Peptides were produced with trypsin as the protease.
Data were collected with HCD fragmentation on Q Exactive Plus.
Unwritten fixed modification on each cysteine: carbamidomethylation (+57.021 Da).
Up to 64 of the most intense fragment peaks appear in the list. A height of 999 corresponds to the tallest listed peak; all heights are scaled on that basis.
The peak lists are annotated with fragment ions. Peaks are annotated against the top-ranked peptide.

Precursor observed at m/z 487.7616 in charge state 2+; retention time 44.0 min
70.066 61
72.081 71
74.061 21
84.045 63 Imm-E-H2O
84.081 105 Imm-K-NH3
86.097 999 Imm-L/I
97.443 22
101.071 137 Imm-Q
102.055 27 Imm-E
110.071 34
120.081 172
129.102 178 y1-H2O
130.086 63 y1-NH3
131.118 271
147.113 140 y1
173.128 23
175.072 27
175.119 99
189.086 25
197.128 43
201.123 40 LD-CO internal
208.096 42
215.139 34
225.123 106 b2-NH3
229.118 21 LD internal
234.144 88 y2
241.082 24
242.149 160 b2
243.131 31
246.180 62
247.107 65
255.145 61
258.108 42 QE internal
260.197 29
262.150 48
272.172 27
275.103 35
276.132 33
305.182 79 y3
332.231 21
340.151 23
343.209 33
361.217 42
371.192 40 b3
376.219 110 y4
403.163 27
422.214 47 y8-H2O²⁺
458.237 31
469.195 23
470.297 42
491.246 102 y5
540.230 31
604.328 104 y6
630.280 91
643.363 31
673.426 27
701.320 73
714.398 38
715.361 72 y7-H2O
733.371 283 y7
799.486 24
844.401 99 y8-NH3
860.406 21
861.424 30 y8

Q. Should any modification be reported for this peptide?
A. The answer is no.

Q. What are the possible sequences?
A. LQELDAASK
Match confidence: 99%

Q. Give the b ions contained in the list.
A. b2 and b3.

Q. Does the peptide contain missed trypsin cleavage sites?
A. No, none.